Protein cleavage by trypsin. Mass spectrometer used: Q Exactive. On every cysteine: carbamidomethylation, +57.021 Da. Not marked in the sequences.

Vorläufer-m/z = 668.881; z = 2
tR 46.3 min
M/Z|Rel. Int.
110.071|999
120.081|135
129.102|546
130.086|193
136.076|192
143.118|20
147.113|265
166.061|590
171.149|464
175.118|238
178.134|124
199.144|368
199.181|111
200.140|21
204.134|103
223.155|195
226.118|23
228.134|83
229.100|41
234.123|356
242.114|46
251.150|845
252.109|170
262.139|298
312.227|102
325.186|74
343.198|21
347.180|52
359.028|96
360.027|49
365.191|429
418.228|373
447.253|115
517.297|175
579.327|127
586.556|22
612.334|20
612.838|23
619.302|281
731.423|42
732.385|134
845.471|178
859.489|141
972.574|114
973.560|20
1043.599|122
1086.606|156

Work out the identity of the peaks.
imm(H) at 110.071 | y(1)-H2O at 129.102 | y(1)-NH3 at 130.086 | y(1) at 147.113 | internal NI-CO at 200.140 | a(2) at 223.155 | internal NI at 228.134 | b(2) at 251.150 | internal HN at 252.109 | y(2) at 262.139 | y(3)-H2O at 343.198 | b(3)-H2O at 347.180 | b(3) at 365.191 | y(4) at 418.228 | y(5) at 517.297 | y(12)++ at 612.334 | y(12)++ M+1 at 612.838 | y(7) at 731.423 | y(9) at 859.489 | y(10) at 972.574 | y(11) at 1086.606

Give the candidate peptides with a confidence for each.
  IHNIGATLVGVDK: very strong, 99%

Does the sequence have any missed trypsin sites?
Missed cleavages: none.

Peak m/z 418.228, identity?
That peak, m/z 418.228, is y(4): the last 4 residues (GVDK), charge 1+.

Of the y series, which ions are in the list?
y1, y2, y4, y5, y7, y9, y10, y11 and y12.